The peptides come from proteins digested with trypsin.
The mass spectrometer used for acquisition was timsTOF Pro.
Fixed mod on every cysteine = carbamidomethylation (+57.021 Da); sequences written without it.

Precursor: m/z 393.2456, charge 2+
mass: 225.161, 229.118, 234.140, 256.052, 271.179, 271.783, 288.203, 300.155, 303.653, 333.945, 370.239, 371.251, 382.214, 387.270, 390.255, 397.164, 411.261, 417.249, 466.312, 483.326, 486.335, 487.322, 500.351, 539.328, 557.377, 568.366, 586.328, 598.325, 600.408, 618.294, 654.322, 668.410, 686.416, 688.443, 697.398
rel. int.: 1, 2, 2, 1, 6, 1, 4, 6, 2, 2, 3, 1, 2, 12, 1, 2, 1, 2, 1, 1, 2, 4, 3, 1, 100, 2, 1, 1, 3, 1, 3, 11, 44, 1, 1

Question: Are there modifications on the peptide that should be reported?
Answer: No modification to report.

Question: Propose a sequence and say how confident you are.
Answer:
* VEGLVLR (confidence 0.99)

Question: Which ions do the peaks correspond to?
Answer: {"b2+": 229.12, "y2-NH3+": 271.18, "y2+": 288.20, "int(EGL)": 300.16, "y3-NH3+": 370.24, "y3+": 387.27, "y4-NH3+": 483.33, "y4+": 500.35, "y5+": 557.38, "y6-H2O+": 668.41, "y6+": 686.42}

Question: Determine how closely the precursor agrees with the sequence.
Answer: The calculated m/z is 393.2476, so the error is -5.1 ppm.

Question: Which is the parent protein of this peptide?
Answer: Proline iminopeptidase (CCNA_01285, A0A0H3C7R9), residues 141 to 147.

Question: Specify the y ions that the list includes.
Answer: y2, y3, y4, y5 and y6.

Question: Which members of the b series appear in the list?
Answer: b2.